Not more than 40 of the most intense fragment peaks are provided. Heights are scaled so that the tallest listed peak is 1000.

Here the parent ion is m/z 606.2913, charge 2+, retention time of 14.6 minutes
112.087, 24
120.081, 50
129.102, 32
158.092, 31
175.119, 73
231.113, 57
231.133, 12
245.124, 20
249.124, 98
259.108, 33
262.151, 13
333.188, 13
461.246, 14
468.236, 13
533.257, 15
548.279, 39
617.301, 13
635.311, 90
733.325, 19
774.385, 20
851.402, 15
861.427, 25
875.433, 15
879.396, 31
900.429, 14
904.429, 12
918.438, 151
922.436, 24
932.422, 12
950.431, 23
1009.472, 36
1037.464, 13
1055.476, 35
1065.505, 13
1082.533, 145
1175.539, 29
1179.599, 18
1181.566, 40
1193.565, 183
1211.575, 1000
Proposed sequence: EFGSRSSQASR (almost certain, 99%)
Modifications: none
Elemental formula: C48H78N18O19
Precursor error: -0.8 ppm
Backbone bonds with an ion: 8 of 10
Taxon: Homo sapiens
Precursor neutral mass: 1210.568 Da
Residues the ladder does not order: G3-R5
Fragment assignments: prec (1211.575) | y9-NH3 (918.438) | y10 (1082.533) | a2 (249.124) | y6 (635.311) | y1 (175.119) | imm. F (120.081) | y5 (548.279) | a10 (1009.472) | b2-H2O (259.108) | b8 (879.396) | y1-NH3 (158.092) | imm. R-NH3 (112.087) | a9 (922.436) | b9 (950.431) | y2-NH3 (245.124) | y7-NH3 (774.385) | b7-H2O (733.325) | y10-NH3^2 (533.257) | a8 (851.402) | y4 (461.246) | y2 (262.151) | y3 (333.188) | y9^2 (468.236) | b10 (1037.464) | y6-H2O (617.301) | y10-NH3 (1065.505) | b9-H2O (932.422)

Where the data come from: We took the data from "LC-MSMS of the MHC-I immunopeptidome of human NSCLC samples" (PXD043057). Sample: Homo sapiens. The sample: material: lung tumor tissue; clinical group: non-small cell lung carcinoma; extract: MHC class I immunoprecipitation (W6/32), eluted peptides. Measurement was carried out with no protease digestion. Run on orbitrap.